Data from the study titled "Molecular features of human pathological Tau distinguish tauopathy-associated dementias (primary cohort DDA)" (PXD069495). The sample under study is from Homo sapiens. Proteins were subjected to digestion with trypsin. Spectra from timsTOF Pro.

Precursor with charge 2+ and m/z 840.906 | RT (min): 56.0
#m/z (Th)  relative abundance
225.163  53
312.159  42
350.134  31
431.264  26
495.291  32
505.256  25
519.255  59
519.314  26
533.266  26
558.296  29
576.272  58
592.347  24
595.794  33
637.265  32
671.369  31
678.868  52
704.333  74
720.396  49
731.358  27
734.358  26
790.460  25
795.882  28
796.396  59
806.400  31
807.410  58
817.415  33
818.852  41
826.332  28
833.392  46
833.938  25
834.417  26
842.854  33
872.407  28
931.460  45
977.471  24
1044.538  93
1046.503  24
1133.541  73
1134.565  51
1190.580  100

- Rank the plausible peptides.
    GYEC(+71.04)ILNIQGSEQR (confidence 99%)

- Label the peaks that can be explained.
  350.13 (b3); 519.26 (y4); 576.27 (y5); 637.27 (b5); 704.33 (y6); 817.42 (y7); 931.46 (y8); 977.47 (b8); 1044.54 (y9)

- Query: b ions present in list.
  b3, b5 and b8.

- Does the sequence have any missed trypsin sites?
  The peptide contains none.